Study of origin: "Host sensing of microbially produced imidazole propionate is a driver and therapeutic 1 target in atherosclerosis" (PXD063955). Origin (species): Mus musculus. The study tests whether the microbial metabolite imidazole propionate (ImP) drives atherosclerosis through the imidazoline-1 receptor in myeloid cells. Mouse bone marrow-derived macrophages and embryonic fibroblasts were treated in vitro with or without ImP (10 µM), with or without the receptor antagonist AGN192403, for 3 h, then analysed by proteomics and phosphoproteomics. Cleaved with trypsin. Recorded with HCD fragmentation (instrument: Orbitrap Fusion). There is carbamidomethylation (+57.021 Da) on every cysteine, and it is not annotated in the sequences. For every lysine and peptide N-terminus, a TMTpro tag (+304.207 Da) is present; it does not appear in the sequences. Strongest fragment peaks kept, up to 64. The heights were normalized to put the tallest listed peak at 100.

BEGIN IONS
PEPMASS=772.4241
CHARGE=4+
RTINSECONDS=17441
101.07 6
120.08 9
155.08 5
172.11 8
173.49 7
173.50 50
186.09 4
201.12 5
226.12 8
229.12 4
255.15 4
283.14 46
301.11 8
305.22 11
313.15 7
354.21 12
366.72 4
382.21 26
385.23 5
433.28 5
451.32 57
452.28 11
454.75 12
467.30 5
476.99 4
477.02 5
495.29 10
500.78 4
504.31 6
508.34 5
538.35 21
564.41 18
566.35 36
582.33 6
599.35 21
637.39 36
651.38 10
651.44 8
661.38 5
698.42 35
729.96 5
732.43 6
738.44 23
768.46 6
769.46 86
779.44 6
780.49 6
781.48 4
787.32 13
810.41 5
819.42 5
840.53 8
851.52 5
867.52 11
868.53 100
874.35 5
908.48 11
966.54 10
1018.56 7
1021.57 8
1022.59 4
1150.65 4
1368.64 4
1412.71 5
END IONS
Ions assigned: 451.32 y1 +K, 566.35 y2 +D, 637.39 y3 +A, 738.44 y4 +T, 851.52 y5 +L, 966.54 y6 +D, 1412.71 y12, 819.42 y14 2+ +PQ, 452.28 b1 +F, 599.35 b2 +F, 698.42 b3 +V, 769.46 b4 +A, 868.53 b5 +V, 1022.59 b7 +PG, 810.41 y14-H2O 2+, 840.53 a5, 155.08 internal PG, 186.09 internal GQ, 201.12 internal IS, 226.12 internal PQ, 229.12 internal DL, 283.14 internal PGQ, 301.11 internal GGAD, 313.15 internal SPQ, 382.21 internal VPGQ, 495.29 internal PGQVI, 582.33 internal PGQVIS, 101.07 Q immonium, 120.08 F immonium, 305.22 whole tag
Top candidate: FFVAVPGQVISPQSSSGGADLTADK (99%)
PTMs: only the fixed ones; Chemical formula: C126[13C]14H222N30[15N]4O43; Theoretical neutral mass: 3085.6581 Da; Precursor error: +3.0 ppm; From protein: C-Jun-amino-terminal kinase-interacting protein 4 (Spag9, Q58A65); Protein positions: 1228-1252; Neutral mass: 3085.667 Da; Order taken from the database: P6-G7, Q8-S11, P12-Q13, S14-A19